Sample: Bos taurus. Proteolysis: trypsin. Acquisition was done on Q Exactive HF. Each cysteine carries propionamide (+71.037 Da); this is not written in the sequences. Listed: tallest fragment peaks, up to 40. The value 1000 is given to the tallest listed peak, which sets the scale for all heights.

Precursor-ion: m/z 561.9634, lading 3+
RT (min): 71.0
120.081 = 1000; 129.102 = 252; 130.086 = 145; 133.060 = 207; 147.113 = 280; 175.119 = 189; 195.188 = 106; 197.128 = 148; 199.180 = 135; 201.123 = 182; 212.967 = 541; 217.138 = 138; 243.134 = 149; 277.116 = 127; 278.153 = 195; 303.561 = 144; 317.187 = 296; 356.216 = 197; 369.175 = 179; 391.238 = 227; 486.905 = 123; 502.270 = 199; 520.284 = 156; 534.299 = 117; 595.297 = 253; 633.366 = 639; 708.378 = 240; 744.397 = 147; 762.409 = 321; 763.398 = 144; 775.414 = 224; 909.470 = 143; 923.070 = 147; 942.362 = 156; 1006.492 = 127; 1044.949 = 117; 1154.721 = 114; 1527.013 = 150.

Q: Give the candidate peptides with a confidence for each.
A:
1. LPHDVVNFEIELMK [99%]

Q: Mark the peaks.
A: imm(F) at 120.081, y1-H2O at 129.102, y1-NH3 at 130.086, y1 at 147.113, int EI at 243.134, y2 at 278.153, y5++ at 317.187, int IEL at 356.216, y3 at 391.238, y4-H2O at 502.270, y4 at 520.284, y5 at 633.366, y6-H2O at 744.397, y6 at 762.409, b7 at 775.414, y7 at 909.470, y8-NH3 at 1006.492

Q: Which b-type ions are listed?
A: b7.